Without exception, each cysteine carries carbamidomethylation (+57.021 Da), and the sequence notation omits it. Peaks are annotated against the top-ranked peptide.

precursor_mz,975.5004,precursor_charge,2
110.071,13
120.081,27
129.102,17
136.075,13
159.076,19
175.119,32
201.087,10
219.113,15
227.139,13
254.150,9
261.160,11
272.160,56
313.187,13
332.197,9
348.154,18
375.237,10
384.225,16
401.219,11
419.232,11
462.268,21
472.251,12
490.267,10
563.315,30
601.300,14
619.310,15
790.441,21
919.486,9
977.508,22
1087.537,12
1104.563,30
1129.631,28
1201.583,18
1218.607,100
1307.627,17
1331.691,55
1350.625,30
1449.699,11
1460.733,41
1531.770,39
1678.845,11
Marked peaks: y1+ +R 175.119 | y3+ +SL 375.237 | y4+ +S 462.268 | y5+ +T 563.315 | y7+ +NI 790.441 | y8+ +E 919.486 | y10+ +QG 1104.563 | y11+ +N 1218.607 | y12+ +I 1331.691 | y13+ +E 1460.733 | y14+ +A 1531.770 | y15+ +F 1678.845 | b2+ +SA 159.076 | b3+ +L 272.160 | b4+ +F 419.232 | b5+ +A 490.267 | b6+ +E 619.310 | y10-NH3+ 1087.537 | y11-NH3+ 1201.583 | b3-H2O+ 254.150 | b4-H2O+ 401.219 | b5-H2O+ 472.251 | b6-H2O+ 601.300 | internal-AE 201.087 | internal-FA 219.113 | internal-LF 261.160 | internal-ALF 332.197 | internal-FAE 348.154 | immonium F 120.081
Possible identities:
  SALFAEINQGENITSSLR (almost certain)
Mods: none
Theoretical neutral mass: 1948.9854 Da
Error: +0.4 ppm
Backbone bonds with an ion: 13 of 17
From protein: Adenylyl cyclase-associated protein (LOC118271515, A0A9R0D7G0)
Protein positions: 538-555
Protein's organism: Spodoptera frugiperda

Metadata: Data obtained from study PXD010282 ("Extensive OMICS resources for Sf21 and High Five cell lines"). Organisms in this study: Spodoptera frugiperda and Trichoplusia ni. Conditions of this sample: strain: Sf21; material: cells; extract: tryptic peptides, high pH reversed-phase prefractionated; method: MaxQuant Andromeda peak list, HCD FTMS. The proteins underwent trypsin digestion. Peaks come from MaxQuant's processed lists, in which most multiply charged fragments are given as 1+.